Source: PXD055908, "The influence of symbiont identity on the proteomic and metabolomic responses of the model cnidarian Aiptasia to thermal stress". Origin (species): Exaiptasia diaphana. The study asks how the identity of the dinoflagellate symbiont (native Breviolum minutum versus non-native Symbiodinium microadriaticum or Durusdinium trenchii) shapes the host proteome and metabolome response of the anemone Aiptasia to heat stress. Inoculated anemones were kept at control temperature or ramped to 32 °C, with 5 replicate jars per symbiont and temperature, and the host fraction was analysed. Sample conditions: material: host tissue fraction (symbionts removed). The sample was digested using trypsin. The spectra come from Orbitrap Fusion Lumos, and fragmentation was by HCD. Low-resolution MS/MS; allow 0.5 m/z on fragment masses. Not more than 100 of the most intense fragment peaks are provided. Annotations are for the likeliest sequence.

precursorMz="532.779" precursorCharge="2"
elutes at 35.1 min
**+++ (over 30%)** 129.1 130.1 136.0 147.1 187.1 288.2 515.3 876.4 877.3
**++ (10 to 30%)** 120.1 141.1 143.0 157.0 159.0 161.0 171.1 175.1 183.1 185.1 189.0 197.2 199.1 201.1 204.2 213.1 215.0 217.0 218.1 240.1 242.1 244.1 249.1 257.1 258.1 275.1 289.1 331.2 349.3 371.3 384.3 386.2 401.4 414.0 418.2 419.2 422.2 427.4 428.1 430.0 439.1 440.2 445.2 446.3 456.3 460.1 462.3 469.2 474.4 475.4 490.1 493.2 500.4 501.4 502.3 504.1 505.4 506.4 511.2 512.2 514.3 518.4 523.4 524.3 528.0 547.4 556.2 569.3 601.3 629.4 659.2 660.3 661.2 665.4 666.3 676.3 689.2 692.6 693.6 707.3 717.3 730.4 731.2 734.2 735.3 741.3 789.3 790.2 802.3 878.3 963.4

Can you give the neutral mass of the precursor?
The neutral mass is 1063.543 Da, from (m/z − 1.00728) × 2.

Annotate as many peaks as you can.
129.1 (y1-H2O+); 147.1 (y1+); 876.4 (y8+); 161.0 (a2+); 660.3 (y6+); 258.1 (b3-H2O+); 189.0 (b2+); 418.2 (y4+); 218.1 (y2+); 734.2 (b7+); 171.1 (b2-H2O+); 201.1 (y2-NH3+); 331.2 (y3+); 661.2 (y6+ 13C); 963.4 (y9+)

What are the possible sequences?
TSSEIESLAK
Match probability: 99%
Lower-ranked matches: none